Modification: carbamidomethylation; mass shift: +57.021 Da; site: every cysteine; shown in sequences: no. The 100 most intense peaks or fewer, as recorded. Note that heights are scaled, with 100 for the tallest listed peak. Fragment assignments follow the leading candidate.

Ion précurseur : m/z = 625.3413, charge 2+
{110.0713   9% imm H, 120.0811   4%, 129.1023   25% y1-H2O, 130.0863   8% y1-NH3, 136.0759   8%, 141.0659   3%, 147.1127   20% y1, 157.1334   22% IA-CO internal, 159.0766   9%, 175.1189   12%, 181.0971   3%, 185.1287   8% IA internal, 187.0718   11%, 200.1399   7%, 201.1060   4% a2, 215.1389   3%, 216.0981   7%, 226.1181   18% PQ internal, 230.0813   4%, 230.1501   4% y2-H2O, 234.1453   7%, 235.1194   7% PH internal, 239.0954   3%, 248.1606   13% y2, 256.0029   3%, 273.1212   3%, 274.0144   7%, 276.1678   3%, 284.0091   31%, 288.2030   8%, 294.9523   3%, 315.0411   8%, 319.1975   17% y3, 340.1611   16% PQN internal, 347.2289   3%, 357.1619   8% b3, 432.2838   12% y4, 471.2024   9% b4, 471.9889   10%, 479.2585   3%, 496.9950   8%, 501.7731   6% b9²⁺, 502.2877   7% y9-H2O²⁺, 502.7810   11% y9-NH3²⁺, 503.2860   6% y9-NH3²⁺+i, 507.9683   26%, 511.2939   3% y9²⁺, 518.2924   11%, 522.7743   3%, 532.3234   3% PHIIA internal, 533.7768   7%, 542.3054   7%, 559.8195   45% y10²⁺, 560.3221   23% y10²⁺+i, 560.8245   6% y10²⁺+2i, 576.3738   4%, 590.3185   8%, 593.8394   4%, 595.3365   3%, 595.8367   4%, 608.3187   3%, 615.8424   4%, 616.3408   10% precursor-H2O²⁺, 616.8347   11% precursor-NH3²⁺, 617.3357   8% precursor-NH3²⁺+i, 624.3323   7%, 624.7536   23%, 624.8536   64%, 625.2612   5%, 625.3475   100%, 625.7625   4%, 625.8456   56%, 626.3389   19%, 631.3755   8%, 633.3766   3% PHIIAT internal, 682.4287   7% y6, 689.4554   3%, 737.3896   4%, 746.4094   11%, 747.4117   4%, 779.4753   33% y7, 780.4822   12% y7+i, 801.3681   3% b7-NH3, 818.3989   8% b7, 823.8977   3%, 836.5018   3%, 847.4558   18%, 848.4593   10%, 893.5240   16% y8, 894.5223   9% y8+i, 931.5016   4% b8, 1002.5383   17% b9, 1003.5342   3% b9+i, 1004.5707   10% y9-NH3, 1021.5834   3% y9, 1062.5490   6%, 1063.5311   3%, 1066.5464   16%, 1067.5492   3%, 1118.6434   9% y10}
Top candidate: MPQNPHIIATK
Probability: 99%
PTMs: none
Formula: C55H92N16O15S
Precursor mass error: +2.5 ppm
Intensity explained: 43%
From protein: Histone-binding protein RBBP7 (RBBP7, Q16576)
Protein's organism: Homo sapiens

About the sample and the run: The sample was prepared from Homo sapiens. Fragmentation by HCD.